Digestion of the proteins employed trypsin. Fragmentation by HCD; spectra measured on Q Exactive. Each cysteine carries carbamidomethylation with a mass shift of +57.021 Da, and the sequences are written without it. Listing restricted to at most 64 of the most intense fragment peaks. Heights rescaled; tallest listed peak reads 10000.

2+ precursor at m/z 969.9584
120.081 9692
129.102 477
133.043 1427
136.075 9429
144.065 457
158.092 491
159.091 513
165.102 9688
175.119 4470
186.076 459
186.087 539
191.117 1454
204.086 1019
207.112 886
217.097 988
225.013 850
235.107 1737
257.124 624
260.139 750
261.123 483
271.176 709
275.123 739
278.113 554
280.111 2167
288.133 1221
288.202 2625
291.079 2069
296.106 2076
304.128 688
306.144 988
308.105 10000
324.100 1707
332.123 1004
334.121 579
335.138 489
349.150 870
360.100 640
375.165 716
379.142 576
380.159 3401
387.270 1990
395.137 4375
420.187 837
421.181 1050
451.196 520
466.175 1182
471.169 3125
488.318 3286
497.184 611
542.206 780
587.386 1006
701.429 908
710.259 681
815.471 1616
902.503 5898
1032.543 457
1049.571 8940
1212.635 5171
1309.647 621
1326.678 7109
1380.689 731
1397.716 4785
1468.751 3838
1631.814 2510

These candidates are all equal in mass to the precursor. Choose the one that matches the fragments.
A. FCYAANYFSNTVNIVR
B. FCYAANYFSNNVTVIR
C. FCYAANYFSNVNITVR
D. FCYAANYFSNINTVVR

Best fit: B
Matched ions (b and y): 14 for A, 17 for B, 14 for C and 13 for D.

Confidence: high, 99%
Peak labels: 120.08 = imm F, 133.04 = imm C(cam), 136.08 = imm Y, 158.09 = y1-NH3, 175.12 = y1, 186.09 = int AN, 207.11 = int YA-CO, 235.11 = int YA, 257.12 = int AAN, 271.18 = y2-NH3, 278.11 = int NY, 280.11 = a2, 288.20 = y2, 296.11 = int CY-CO, 306.14 = int YAA, 308.11 = b2, 324.10 = int CY, 349.15 = int ANY, 387.27 = y3, 395.14 = int CYA, 420.19 = int YAAN, 466.18 = int CYAA, 471.17 = b3, 488.32 = y4, 542.21 = b4, 587.39 = y5, 701.43 = y6, 710.26 = b6-NH3, 815.47 = y7, 902.50 = y8, 1032.54 = y9-NH3, 1049.57 = y9, 1212.64 = y10, 1309.65 = y11-NH3, 1326.68 = y11, 1380.69 = y12-NH3, 1397.72 = y12, 1468.75 = y13, 1631.81 = y14